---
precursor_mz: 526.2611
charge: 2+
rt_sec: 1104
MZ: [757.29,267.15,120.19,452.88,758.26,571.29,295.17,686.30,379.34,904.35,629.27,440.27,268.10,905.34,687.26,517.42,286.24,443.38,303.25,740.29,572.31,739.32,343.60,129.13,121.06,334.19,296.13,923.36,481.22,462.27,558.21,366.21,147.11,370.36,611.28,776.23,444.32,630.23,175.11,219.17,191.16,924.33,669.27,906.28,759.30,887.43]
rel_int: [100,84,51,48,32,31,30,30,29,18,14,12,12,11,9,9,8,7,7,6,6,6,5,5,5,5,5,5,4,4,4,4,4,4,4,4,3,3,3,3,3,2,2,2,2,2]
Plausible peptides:
1. FFADMHRK | 99%
Calculated mass: 1050.5069 Da; Mass error: +0.7 ppm; Intensity explained: 74%; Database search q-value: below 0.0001; Observed mass: 1050.508 Da
Identified fragments:
129.13 → y1-H2O
147.11 → y1
267.15 → a2
295.17 → b2
303.25 → y2
343.60 → y5++
366.21 → b3
379.34 → y6++
440.27 → y3
452.88 → y7++
481.22 → b4
517.42 → p-H2O++
571.29 → y4
572.31 → y4 isotope
669.27 → y5-NH3
686.30 → y5
687.26 → y5 isotope
739.32 → y6-H2O
740.29 → y6-NH3
757.29 → y6
758.26 → y6 isotope
904.35 → y7

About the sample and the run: Enzyme used for proteolysis: trypsin. Spectra were acquired by HCD fragmentation; the instrument was Orbitrap Fusion. Expect fragment mass errors of up to 0.5 m/z.